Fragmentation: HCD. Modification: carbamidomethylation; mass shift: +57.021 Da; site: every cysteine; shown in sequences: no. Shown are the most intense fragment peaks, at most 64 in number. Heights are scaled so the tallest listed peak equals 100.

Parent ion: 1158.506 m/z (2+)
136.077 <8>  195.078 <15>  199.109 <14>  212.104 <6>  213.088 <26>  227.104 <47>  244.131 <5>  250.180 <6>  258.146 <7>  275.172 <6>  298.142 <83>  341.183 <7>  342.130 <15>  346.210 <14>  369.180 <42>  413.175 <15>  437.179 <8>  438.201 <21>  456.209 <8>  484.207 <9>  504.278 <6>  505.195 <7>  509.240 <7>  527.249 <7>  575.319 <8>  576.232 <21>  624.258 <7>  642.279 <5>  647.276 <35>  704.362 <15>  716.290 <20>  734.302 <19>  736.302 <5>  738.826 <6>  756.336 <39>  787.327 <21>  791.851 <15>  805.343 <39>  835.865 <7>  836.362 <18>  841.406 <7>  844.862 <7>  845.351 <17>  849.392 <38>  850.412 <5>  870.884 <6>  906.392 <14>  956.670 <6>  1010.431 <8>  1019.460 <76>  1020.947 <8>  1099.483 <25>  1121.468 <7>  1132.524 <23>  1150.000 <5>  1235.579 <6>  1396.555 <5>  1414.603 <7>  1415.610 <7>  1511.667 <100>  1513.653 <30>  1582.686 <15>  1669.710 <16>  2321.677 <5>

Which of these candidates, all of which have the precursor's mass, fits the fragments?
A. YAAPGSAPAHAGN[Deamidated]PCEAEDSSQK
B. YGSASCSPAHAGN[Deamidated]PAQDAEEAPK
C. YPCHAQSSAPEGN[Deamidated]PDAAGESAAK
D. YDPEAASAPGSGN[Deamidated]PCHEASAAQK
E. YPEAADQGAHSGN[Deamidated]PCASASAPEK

(D)

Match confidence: very high
Fragment assignments:
1511.667 → y15
298.142 → PEA internal
1019.460 → y21++
227.104 → PE internal
369.180 → PEAA internal
756.336 → y15++
805.343 → b8
647.276 → b6
213.088 → DP internal
576.232 → b5
787.327 → b8-H2O
716.290 → b7-H2O
734.302 → b7
1669.710 → y17
704.362 → y7
342.130 → DPE internal
1582.686 → y16
791.851 → y16++
199.109 → PE-CO internal
346.210 → y3
906.392 → y19++
1010.431 → y21-H2O++
136.077 → imm(Y)
575.319 → y6
456.209 → PEAAS internal
258.146 → y2-NH3
527.249 → PEAASA internal
1415.610 → y14 M+1
505.195 → b4
1414.603 → y14
841.406 → y8
870.884 → y18++
275.172 → y2
504.278 → y5
1150.000 → parent-NH3++